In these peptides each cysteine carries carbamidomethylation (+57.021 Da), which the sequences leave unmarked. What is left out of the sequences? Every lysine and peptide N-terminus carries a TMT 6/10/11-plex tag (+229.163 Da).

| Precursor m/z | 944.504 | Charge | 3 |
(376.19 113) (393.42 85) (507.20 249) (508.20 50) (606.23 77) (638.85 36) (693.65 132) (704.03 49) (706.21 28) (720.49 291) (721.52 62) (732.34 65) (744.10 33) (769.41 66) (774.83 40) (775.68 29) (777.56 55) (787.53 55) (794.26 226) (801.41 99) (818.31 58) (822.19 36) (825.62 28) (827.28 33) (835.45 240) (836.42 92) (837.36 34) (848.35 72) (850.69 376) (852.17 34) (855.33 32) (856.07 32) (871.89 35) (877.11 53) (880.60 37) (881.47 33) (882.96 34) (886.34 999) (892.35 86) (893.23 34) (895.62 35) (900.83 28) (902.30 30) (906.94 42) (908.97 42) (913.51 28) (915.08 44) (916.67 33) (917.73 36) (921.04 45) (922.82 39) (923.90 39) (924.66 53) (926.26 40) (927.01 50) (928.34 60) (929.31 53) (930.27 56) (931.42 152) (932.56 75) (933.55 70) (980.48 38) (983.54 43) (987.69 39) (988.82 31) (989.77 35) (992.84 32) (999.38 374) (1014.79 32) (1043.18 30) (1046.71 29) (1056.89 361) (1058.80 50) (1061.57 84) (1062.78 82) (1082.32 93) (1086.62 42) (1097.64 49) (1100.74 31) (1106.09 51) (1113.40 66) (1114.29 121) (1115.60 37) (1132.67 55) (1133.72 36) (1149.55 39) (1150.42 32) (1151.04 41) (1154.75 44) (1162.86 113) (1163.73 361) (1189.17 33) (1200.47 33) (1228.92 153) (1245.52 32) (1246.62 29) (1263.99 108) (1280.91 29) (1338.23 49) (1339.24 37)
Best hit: RVEFSPCGNYFLAILDNVMK (very high, 99%)
Formula: C123[13C]8H205N29[15N]2O34S2 | Calculated monoisotopic mass: 2830.4916 Da | Cleavages seen: 8 of 19 | From protein: Eukaryotic translation initiation factor 3 subunit I (TIF34, P40217) | Location: 98-117 | Neutral mass: 2830.490 Da | Order taken from the database: R1-S5, P6-F11, N17-V18
What each peak is: 376.19 -> y1; 507.20 -> y2; 508.20 -> y2 M+1; 720.49 -> y4 or b10 2+; 794.26 -> b11 2+; 835.45 -> y5; 836.42 -> y5 M+1; 848.35 -> b5; 850.69 -> b12 2+; 886.34 -> b13 2+; 931.42 -> y6-NH3; 932.56 -> y6-NH3 M+1; 999.38 -> b15 2+; 1056.89 -> b16 2+; 1061.57 -> y7; 1132.67 -> y8; 1133.72 -> y8 M+1; 1228.92 -> b19 2+

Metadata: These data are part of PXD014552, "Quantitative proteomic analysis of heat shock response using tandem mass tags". The biological material was derived from Saccharomyces cerevisiae. Conditions of this sample: run type: fraction series; method: TMT 2-plex, multinotch SPS-MS3, Orbitrap Fusion; fraction: super-fraction 7. Fragment m/z values are accurate only to about 0.5.